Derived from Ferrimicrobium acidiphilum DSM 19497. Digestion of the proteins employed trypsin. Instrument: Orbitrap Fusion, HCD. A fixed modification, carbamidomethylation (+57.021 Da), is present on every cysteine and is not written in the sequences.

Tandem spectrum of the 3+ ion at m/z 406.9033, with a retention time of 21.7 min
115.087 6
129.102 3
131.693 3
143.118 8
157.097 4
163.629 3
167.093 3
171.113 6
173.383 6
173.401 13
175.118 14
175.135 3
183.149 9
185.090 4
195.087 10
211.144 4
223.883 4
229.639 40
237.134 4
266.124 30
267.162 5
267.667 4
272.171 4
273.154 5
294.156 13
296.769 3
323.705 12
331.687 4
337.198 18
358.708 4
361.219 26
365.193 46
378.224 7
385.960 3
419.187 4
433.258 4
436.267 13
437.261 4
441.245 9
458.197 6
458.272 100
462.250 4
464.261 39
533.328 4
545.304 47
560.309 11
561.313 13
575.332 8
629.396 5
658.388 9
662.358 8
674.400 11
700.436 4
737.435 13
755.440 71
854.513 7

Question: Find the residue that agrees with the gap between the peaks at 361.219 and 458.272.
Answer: Taking the difference yields 97.053, in agreement with proline (P), residue mass 97.053.

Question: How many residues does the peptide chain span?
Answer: 12 residues long.

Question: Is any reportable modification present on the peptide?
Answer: The answer is no.

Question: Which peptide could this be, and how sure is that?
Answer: VAGHVPLSPSVR
P(correct): 99%

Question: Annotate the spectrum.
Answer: y1 (175.118); y3 (361.219); y4 (458.272); y4^2+ (229.639); y5 (545.304); y5^2+ (273.154); y6 (658.388); y7 (755.440); y7^2+ (378.224); y8 (854.513); b2 (171.113); b4 (365.193); b5 (464.261); b6 (561.313); b7 (674.400); y4-NH3 (441.245); y7-H2O (737.435); a2 (143.118); a4 (337.198); a5 (436.267); internal SP-CO (157.097); internal GH-CO (167.093); internal PL-CO (183.149); internal SP (185.090); internal GH (195.087); internal PL (211.144); internal HV (237.134); internal AGH (266.124); internal GHV (294.156)

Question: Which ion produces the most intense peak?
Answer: The peak at m/z 458.272 comes from y4, that is, the last 4 residues (PSVR), charge 1+.